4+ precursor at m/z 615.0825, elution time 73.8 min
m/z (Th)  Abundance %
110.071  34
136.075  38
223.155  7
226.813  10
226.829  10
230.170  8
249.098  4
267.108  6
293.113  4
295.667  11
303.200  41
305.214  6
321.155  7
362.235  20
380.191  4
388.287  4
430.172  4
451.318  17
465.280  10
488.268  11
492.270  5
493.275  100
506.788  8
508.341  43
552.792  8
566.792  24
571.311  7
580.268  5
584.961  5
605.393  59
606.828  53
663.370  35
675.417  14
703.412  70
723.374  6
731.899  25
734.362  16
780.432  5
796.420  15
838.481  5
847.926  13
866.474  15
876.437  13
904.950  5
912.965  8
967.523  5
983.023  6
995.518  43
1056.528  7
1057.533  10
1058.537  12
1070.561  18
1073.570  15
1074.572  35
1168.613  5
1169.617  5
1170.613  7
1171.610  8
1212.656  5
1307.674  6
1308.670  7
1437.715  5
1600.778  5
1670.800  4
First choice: (+304.21)-GMPLYEHIAELNGTPGK(+304.21) + a sodium ion in place of a proton (+21.982 Da) (site open)
Certainty: 90%
Precursor neutral mass: 2456.301 Da
Explained peaks: y1 451.318, y2 508.341, y3 605.393, y3(2+) 303.200, y8(2+) 571.311, y9 1212.656, y9(2+) 606.828, y10(2+) 663.370, y11(2+) 731.899, y11(3+) 488.268, y12(2+) 796.420, y15(2+) 983.023, b1 362.235, b2 493.275, b4 703.412, b5 866.474, b6 995.518, b7(2+) 566.792, b10(2+) 734.362, b12(2+) 847.926, b13(2+) 876.437, a2 465.280, a4 675.417, a5 838.481, a6 967.523, int EH-H2O 249.098, int EH 267.108, int YE 293.113, int EHI 380.191, int YEH 430.172, immonium H 110.071, immonium Y 136.075, whole tag 305.214

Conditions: Enzyme: trypsin. Acquired on Orbitrap Fusion Lumos.